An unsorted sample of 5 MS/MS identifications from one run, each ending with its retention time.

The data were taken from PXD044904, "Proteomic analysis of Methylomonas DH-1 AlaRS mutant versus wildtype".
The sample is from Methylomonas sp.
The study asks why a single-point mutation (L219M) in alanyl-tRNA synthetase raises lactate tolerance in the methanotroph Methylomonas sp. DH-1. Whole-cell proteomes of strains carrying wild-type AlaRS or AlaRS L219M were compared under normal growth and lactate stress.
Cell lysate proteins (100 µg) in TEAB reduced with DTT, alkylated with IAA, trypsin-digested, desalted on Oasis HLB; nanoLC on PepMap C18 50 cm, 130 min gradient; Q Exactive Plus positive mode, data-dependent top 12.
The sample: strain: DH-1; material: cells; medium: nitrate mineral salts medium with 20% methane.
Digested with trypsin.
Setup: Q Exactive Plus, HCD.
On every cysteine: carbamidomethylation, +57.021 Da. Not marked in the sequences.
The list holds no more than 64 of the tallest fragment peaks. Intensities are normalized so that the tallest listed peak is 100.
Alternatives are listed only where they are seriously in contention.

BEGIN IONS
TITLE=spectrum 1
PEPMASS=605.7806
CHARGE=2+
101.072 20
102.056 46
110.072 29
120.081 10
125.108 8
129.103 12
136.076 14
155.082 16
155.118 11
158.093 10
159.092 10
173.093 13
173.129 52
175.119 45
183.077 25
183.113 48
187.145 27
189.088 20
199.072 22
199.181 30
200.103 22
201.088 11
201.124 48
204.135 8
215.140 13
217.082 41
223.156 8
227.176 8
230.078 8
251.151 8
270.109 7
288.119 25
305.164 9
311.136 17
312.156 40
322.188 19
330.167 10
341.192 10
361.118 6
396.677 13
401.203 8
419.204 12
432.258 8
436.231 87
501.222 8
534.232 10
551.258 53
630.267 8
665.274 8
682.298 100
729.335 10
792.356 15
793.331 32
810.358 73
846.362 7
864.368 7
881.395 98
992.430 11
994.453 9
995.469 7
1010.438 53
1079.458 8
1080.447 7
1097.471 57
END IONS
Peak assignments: y1 175.119; y2 322.188; y3 436.231; y4 551.258; y5 682.298; y6 810.358; y7 881.395; y8 1010.438; y9 1097.471; b2 201.124; b3 330.167; b4 401.203; y1-NH3 158.093; y2-NH3 305.164; y3-NH3 419.204; y4-NH3 534.232; y5-NH3 665.274; y6-NH3 793.331; y6-H2O 2+ 396.677; y7-NH3 864.368; y8-H2O 992.430; y9-H2O 1079.458; y9-NH3 1080.447; b2-H2O 183.113; b3-H2O 312.156; a2 173.129; internal EA-CO 173.093; internal EA-H2O 183.077; internal SE-CO 189.088; internal SE-H2O 199.072; internal AQ 200.103; internal EA 201.088; internal SE 217.082; internal DN 230.078; internal SEA-H2O 270.109; internal SEA 288.119; internal MDN 361.118; imm(Q) 101.072; imm(E) 102.056; imm(F) 120.081
Suggested sequence: LSEAQMDNFR
Reliability: very high
Next best: none in contention
tR = 20.6 min

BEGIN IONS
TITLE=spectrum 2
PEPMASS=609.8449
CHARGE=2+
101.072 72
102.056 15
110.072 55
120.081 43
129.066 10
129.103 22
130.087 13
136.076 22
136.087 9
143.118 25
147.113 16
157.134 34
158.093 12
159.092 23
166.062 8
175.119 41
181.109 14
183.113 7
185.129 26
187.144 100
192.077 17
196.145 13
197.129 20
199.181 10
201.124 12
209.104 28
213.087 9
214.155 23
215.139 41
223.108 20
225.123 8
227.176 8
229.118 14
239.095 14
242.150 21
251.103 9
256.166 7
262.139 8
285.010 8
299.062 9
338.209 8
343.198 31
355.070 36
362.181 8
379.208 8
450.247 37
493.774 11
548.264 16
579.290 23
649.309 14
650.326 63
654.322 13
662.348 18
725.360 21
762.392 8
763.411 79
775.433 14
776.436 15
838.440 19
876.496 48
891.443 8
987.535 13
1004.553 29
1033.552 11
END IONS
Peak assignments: y1 175.119; y3 379.208; y4 450.247; y5 579.290; y6 650.326; y7 763.411; y8 876.496; y9 1004.553; b2 215.139; b3 343.198; y1-NH3 158.093; y3-NH3 362.181; y9-NH3 987.535; y9-H2O 2+ 493.774; b2-H2O 197.129; a2 187.144; internal AG 129.066; internal LA-CO 157.134; internal LA 185.129; internal IL-CO 199.181; internal LQ-CO 214.155; internal IL 227.176; internal LQ 242.150; imm(Q) 101.072; imm(E) 102.056; imm(F) 120.081
Suggested sequence: TLQILAEAGFR
Reliability: very high
Next best: none in contention
tR = 36.4 min

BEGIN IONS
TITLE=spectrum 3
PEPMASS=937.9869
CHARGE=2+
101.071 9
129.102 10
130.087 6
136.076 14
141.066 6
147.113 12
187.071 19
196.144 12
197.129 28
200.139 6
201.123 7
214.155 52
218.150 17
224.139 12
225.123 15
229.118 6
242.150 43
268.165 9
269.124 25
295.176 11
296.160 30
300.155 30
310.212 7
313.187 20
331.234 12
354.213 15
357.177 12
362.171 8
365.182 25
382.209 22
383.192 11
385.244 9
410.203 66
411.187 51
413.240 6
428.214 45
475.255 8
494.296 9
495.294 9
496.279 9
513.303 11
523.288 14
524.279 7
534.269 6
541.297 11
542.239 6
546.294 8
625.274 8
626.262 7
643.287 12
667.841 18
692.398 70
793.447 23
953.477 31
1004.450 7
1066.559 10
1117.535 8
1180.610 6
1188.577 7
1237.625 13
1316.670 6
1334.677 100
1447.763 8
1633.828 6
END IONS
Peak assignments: y1 147.113; y2 218.150; y3 331.234; y4 494.296; y6 692.398; y7 793.447; y8 953.477; y9 1066.559; y10 1180.610; y11 1237.625; y12 1334.677; y12 2+ 667.841; y13 1447.763; y15 1633.828; b2 242.150; b3 313.187; b4 428.214; b5 541.297; y1-H2O 129.102; y1-NH3 130.087; y2-H2O 200.139; y2-NH3 201.123; y12-H2O 1316.670; b2-H2O 224.139; b2-NH3 225.123; b3-H2O 295.176; b3-NH3 296.160; b4-H2O 410.203; b4-NH3 411.187; b5-H2O 523.288; a1 101.071; a2 214.155; a5 513.303; internal AD 187.071; internal DL 229.118; internal LPG 268.165; internal PGN 269.124; internal LAD 300.155; internal PTY 362.171; internal LPGN 382.209; internal DLPG 383.192; internal LADL 413.240; internal PTYL 475.255; internal PGNIC 542.239; internal PTYLA 546.294; internal PGNICT 643.287; imm(Y) 136.076
Suggested sequence: QLADLPGNICTPTYLAK
Reliability: very high
Next best: none in contention
tR = 35.3 min

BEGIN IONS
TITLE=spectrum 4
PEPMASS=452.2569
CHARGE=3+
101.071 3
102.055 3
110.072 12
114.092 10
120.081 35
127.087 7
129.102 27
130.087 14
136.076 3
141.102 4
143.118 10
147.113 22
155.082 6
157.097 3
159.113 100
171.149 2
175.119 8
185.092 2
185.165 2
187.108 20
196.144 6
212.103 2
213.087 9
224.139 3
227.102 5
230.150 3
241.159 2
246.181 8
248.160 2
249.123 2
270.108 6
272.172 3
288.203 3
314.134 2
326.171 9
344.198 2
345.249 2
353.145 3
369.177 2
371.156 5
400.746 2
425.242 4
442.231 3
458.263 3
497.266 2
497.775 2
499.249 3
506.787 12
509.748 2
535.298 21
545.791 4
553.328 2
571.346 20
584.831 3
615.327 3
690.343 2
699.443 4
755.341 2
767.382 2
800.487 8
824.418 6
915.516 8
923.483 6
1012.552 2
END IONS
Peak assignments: y1 147.113; y2 246.181; y3 345.249; y5 571.346; y6 699.443; y7 800.487; y7 2+ 400.746; y8 915.516; y8 2+ 458.263; y9 2+ 506.787; y10 2+ 535.298; y11 2+ 584.831; b2 187.108; y1-H2O 129.102; y1-NH3 130.087; y5-H2O 553.328; a2 159.113; internal GP-CO 127.087; internal GP 155.082; internal VG 157.097; internal PD-CO 185.092; internal PD 213.087; internal PE 227.102; internal TK 230.150; internal GPD 270.108; internal PDT 314.134; internal PEV 326.171; internal VGPD 369.177; internal GPDT 371.156; internal PEVV 425.242; internal PDTK 442.231; imm(E) 102.055
Suggested sequence: SVVGPDTKPEVVK
Reliability: very high
Next best: none in contention
tR = 17.0 min

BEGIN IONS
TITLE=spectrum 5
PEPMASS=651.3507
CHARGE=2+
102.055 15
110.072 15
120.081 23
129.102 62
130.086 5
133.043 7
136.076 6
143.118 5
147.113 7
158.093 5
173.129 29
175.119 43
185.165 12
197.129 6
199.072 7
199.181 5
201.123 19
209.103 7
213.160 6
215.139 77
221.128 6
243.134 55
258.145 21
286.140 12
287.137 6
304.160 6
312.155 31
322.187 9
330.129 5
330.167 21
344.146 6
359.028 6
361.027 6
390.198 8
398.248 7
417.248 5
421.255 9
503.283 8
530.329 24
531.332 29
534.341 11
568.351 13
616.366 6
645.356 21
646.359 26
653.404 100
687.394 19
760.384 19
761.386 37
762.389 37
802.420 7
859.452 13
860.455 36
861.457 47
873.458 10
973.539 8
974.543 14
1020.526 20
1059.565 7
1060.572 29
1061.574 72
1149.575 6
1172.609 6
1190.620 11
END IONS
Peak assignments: y1 175.119; y2 304.160; y3 417.248; y4 530.329; y5 645.356; y6 760.384; y7 859.452; y9 1059.565; b2 243.134; b3 330.167; y1-NH3 158.093; y2-NH3 287.137; b3-H2O 312.155; a2 215.139; internal VDD 330.129; internal DDL 344.146; imm(E) 102.055
Suggested sequence: LESLVDDLIER
Reliability: very high
Next best: none in contention
Probably co-isolated: VIAHLPIDCATFLLNEK (3+), giving y1 147.113; b2 213.160; y3 390.198; b4 421.255; y4 503.283; b5 534.341; y5 616.366
tR = 38.8 min